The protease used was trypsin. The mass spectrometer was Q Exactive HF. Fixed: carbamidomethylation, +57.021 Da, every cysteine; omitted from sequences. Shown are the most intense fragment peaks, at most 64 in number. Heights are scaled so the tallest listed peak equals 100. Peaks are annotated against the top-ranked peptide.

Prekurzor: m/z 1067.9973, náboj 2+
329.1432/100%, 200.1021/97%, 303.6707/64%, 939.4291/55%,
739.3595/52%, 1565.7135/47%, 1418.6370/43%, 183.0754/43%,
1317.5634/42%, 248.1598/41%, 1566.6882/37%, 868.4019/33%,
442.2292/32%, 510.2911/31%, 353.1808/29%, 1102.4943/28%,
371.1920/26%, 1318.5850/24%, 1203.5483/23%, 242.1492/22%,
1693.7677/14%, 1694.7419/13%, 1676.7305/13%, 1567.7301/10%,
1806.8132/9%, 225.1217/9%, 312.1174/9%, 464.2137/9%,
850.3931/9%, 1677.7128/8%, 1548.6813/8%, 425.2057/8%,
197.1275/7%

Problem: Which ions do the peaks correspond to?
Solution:
183.0754,b2-17
200.1021,b2
242.1492,int LQ
248.1598,y2
312.1174,b3-17
329.1432,b3
353.1808,int QEL-18
371.1920,int QEL
425.2057,b4-17
442.2292,b4
464.2137,int FTNT
510.2911,y4
739.3595,y7
850.3931,y8-18
868.4019,y8
1102.4943,y10
1203.5483,y11
1418.6370,y13
1548.6813,y14-17
1565.7135,y14
1676.7305,y15-17
1693.7677,y15

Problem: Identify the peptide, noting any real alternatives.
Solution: {"AQELQFTNTYAEGGDYVTK": "99%"}

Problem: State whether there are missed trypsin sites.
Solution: There are none.

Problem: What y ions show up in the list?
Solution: y2, y4, y7, y8, y10, y11, y13, y14 and y15.

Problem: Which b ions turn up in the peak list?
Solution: b2, b3 and b4.

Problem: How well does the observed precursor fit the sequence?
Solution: The calculated m/z is 1068.0000, so the error is -2.5 ppm.